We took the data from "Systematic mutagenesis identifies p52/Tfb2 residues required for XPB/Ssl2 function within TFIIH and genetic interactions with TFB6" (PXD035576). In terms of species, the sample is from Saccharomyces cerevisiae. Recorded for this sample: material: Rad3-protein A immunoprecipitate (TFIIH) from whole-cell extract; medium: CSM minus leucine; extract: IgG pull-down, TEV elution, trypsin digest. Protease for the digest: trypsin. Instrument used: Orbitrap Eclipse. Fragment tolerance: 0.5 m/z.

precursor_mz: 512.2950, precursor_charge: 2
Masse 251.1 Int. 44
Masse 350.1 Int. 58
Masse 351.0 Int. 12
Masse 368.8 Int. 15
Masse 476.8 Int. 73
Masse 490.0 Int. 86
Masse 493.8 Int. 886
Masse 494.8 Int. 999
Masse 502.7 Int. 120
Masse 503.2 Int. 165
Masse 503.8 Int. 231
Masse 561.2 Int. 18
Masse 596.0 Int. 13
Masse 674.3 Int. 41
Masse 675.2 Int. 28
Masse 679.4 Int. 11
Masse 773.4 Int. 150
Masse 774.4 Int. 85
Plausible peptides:
#1 LHVISETPK	strong
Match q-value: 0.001 | Source protein: General transcription and DNA repair factor IIH helicase subunit XPD/RAD3 (RAD3, P06839) | Organism: Saccharomyces cerevisiae | Neutral mass: 1022.575 Da | Termini: one end was not made by the enzyme | Residues whose order the peaks leave open: L1-H2, S5-E6, T7-K9
Annotated peaks: 503.2 is precursor-H2O²⁺; 773.4 is y7; 774.4 is y7 M+1; 350.1 is b3; 251.1 is b2; 674.3 is y6; 561.2 is y5; 351.0 is b3 M+1; 679.4 is b6